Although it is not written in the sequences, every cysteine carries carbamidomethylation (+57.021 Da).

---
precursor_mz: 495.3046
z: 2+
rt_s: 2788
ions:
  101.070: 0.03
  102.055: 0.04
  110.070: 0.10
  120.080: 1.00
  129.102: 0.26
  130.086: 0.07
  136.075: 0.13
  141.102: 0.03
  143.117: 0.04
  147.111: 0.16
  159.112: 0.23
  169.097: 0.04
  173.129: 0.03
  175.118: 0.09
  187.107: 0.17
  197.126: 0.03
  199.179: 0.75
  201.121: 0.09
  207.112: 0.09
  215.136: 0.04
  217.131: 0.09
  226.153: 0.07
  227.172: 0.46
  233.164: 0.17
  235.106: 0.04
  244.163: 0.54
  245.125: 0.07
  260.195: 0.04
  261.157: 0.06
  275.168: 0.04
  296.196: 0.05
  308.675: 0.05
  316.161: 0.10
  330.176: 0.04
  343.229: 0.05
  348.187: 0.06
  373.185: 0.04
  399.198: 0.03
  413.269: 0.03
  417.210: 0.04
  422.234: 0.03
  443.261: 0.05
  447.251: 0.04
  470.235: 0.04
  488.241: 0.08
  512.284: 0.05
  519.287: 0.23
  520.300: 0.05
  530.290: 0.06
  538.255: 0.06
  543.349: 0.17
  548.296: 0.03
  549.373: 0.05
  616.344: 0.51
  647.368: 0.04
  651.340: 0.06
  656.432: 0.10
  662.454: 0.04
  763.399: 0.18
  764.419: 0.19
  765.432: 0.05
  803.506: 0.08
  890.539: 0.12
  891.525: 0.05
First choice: VSFISLVPK, 0.99
Modifications: none
Bond coverage: 7 of 8
Observed mass: 988.595 Da
Order taken from the database: S5-L6
Annotated peaks: 120.080 (imm. F); 129.102 (y1-H2O); 130.086 (y1-NH3); 147.111 (y1); 159.112 (a2); 169.097 (b2-H2O); 187.107 (b2); 226.153 (y2-H2O); 244.163 (y2); 316.161 (b3-H2O); 343.229 (y3); 543.349 (y5); 647.368 (b6); 656.432 (y6); 803.506 (y7); 890.539 (y8)

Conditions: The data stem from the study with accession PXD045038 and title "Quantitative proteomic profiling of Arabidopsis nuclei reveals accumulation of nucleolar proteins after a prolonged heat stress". Organism: Arabidopsis thaliana. Conditions of this sample: strain: Col-0; material: seedling nuclei; time: 15-day-old seedlings; medium: MS medium with 1% sucrose; extract: nuclear protein extract. Digestion: trypsin. Measurements were performed with Q Exactive Plus as the instrument.